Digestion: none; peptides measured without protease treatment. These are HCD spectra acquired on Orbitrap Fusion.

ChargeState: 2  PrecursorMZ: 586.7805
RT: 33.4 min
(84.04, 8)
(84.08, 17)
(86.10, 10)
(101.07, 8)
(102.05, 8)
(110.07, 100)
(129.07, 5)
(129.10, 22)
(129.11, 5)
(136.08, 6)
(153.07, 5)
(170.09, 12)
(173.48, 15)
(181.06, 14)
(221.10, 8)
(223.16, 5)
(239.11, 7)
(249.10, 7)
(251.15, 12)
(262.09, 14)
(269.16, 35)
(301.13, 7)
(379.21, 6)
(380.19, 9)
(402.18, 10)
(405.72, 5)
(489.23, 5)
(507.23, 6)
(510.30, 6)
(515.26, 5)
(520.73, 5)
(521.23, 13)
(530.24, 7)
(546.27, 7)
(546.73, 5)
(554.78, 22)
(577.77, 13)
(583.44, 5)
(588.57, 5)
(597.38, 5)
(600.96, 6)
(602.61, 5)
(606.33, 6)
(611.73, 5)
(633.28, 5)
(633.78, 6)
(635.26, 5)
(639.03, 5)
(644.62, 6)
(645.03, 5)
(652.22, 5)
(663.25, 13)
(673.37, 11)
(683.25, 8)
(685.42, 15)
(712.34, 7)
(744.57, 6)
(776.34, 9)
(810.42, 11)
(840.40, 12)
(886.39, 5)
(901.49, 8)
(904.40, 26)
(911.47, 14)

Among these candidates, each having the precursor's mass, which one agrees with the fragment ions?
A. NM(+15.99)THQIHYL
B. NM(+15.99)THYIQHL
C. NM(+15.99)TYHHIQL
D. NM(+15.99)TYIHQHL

The answer is B, NM(+15.99)THYIQHL.

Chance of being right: 99%
Fragment assignments: 84.04 Q-NH3 immonium, 86.10 L/I immonium, 101.07 Q immonium, 110.07 H immonium, 136.08 Y immonium, 221.10 internal TH-H2O, 239.11 internal TH, 251.15 y2-H2O, 262.09 b2, 269.16 y2, 301.13 internal HY, 379.21 y3-H2O, 380.19 y3-NH3, 402.18 internal THY, 405.72 y6²⁺, 510.30 y4, 515.26 internal THYI, 521.23 b8²⁺, 554.78 precursor-CH4SO²⁺, 577.77 precursor-H2O²⁺, 635.26 a5, 663.25 b5, 673.37 y5, 712.34 b6-CH4SO, 776.34 b6, 810.42 y6, 840.40 b7-CH4SO, 886.39 b7-H2O, 904.40 b7, 911.47 y7